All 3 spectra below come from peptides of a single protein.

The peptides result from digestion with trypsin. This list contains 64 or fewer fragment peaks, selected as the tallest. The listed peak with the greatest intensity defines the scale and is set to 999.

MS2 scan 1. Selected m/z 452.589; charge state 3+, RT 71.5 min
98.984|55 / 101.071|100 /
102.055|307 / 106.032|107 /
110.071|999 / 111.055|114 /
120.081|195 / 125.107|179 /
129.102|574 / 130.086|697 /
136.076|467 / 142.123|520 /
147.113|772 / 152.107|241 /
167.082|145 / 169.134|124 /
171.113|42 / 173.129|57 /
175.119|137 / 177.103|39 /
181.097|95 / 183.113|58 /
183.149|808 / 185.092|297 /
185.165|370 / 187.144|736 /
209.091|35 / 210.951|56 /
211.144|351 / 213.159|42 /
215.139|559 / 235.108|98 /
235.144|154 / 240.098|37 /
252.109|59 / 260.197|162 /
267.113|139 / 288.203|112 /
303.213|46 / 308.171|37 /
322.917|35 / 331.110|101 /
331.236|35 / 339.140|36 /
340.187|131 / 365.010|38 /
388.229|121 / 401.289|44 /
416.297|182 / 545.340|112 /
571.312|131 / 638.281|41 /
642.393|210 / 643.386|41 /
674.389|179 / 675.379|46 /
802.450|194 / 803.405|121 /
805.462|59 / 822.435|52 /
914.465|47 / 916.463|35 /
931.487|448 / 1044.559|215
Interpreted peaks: 147.113 is y1; 303.213 is y2; 416.297 is y3; 545.340 is y4; 674.389 is y5; 802.450 is y6; 931.487 is y7; 1044.559 is y8; 571.312 is y9++; 215.139 is b2; 129.102 is y1-H2O; 130.086 is y1-NH3; 914.465 is y7-NH3; 187.144 is a2; 340.187 is int PLE; 101.071 is immonium Q; 102.055 is immonium E
First choice: LTPLEQEELRK (99%)

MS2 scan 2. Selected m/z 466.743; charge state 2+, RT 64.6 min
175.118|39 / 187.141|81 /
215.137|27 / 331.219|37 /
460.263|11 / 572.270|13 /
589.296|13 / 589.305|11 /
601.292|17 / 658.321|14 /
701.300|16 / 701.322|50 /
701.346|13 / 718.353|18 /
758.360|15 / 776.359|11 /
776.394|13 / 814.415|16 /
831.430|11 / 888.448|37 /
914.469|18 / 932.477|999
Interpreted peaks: 175.118 is y1; 331.219 is y2; 460.263 is y3; 589.305 is y4; 718.353 is y5; 831.430 is y6; 215.137 is b2; 758.360 is b6; 572.270 is y4-NH3; 701.322 is y5-NH3; 814.415 is y6-NH3; 187.141 is a2; 932.477 is precursor
First choice: TLEEERR (99%)

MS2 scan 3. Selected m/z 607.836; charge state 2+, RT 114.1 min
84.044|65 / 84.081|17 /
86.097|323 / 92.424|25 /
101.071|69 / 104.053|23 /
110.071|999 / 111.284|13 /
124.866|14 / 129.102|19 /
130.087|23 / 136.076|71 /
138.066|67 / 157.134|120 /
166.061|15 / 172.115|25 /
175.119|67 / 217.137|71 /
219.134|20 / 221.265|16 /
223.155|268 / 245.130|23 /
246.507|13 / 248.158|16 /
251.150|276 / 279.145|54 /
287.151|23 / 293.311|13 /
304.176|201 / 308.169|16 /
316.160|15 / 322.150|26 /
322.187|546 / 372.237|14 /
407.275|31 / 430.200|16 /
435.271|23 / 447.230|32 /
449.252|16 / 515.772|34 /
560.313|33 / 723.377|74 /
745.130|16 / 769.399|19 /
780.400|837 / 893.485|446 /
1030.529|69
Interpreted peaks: 175.119 is y1; 447.230 is y4; 560.313 is y5; 723.377 is y6; 780.400 is y7; 893.485 is y8; 1030.529 is y9; 515.772 is y9++; 322.187 is b3; 435.271 is b4; 316.160 is y3-NH3; 430.200 is y4-NH3; 304.176 is b3-H2O; 157.134 is a2; 407.275 is a4; 223.155 is int IH-CO; 251.150 is int IH; 308.169 is int HLG; 86.097 is immonium L/I; 110.071 is immonium H; 136.076 is immonium Y
First choice: AIHLGYINASR (99%)

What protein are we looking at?
Protein translocase subunit SecD (secD, O26074, Helicobacter pylori).

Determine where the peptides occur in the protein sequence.
LTPLEQEELRK (127-137), TLEEERR (178-184), AIHLGYINASR (442-452).

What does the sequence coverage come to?
Coverage = 29/525 residues = 6%.